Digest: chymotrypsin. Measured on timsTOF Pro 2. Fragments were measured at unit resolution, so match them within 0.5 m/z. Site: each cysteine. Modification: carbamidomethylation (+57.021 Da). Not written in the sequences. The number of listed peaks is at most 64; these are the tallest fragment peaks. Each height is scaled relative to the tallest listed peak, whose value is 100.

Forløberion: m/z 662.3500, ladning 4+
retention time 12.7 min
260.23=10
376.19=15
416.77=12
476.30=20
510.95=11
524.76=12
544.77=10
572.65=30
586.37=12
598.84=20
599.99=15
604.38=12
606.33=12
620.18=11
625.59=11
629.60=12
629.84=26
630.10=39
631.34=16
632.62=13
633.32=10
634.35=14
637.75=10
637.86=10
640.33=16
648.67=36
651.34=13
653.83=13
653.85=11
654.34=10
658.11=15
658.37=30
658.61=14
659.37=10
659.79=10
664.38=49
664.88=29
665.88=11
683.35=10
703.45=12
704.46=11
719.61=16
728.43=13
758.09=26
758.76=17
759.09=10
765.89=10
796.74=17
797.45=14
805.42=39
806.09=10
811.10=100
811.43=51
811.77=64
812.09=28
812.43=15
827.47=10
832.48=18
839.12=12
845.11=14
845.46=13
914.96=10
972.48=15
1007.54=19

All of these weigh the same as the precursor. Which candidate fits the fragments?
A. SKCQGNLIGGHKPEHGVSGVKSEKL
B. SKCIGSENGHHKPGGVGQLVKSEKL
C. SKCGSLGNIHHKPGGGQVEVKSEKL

Best fit: C
The b and y ions that match come to 17 for A, 14 for B and 20 for C.

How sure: near certain
Peak assignments: {"y2": 260.23, "b3": 376.19, "y4": 476.30, "y5-H2O": 586.37, "y5": 604.38, "b6": 633.32, "b19+++": 648.67, "parent-H2O++++": 658.11, "y13++": 664.38, "y6": 703.45, "y14++ or b14-H2O++": 728.43, "b15++": 765.89, "y23+++": 811.10, "y7": 832.48, "b19++": 972.48, "y19++": 1007.54}